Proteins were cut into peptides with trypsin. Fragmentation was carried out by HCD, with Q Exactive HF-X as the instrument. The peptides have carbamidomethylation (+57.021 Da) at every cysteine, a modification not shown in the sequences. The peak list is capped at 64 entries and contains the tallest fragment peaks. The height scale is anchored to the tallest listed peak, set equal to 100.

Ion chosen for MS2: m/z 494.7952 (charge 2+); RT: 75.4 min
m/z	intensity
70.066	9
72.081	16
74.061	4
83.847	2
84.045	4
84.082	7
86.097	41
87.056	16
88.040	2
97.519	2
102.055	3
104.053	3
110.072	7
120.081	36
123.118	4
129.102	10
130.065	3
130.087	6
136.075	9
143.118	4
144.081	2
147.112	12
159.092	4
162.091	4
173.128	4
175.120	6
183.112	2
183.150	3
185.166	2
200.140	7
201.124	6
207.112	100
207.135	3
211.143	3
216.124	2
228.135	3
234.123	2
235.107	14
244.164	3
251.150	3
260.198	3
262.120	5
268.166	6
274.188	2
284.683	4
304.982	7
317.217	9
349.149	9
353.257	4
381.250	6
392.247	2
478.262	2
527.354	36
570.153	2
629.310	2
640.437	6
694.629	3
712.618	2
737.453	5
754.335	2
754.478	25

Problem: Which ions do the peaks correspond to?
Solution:
mz,ion
70.066,Imm-P
84.082,Imm-K-NH3
86.097,Imm-L/I
87.056,Imm-N
120.081,Imm-F
129.102,y1-H2O
130.087,y1-NH3
147.112,y1
183.150,int. LP-CO
200.140,int. NL-CO
207.112,a2
211.143,int. LP
228.135,int. NL
234.123,int. FN-CO
235.107,b2
260.198,y2
262.120,int. FN
268.166,int. PLG
317.217,y3
349.149,b3
381.250,int. LPLG
527.354,y5
640.437,y6
737.453,y7-NH3
754.478,y7

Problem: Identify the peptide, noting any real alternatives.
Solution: SFNLPLGIK
Reliability: confident

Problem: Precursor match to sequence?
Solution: Referenced to the computed m/z of 494.7949, the error is +0.5 ppm.